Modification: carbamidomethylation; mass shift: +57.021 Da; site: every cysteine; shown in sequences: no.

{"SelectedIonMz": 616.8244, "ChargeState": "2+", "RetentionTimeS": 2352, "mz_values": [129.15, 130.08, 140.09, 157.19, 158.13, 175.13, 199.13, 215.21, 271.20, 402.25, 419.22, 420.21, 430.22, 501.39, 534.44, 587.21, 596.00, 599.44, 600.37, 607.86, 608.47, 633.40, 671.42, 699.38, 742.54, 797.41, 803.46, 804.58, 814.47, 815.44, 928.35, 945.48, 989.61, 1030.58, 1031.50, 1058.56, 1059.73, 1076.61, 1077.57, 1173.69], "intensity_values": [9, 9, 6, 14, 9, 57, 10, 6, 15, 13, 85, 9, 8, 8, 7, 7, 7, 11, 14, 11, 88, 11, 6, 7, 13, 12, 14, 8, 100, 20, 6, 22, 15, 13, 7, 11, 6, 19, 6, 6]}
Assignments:
175.13,y1 +R
419.22,y3 +ML
534.44,y4 +D
633.40,y5 +V
803.46,y7 +AV
989.61,y9 +GE
1076.61,y10 +S
430.22,b4
501.39,b5 +A
600.37,b6 +V
699.38,b7 +V
814.47,b8 +D
945.48,b9 +M
1058.56,b10 +L
157.19,y1-H2O
271.20,y2-NH3
797.41,b8-NH3
928.35,b9-NH3
129.15,a1
671.42,a7
1030.58,a10
607.86,precursor-H2O++
420.21,y3 13C
804.58,y7 13C
815.44,b8 13C
1059.73,b10 13C
1077.57,y10 13C
Top hit: RSGEAVVDMLR (near certain, 99%)
Molecular formula: C50H89N17O17S
Precursor mass error: -0.0 ppm
Explained intensity: 73%
Taxon: Mycolicibacterium smegmatis
Precursor neutral mass: 1231.634 Da

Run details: Species sampled: Mycolicibacterium smegmatis. Experimental condition: material: whole cells; medium: Middlebrook 7H9; time: mid-exponential phase (OD600 0.8); genotype: wild type. Proteolytic enzyme: trypsin. The spectra were recorded on Orbitrap Fusion. Fragment masses are of low resolution, good to about 0.5 m/z.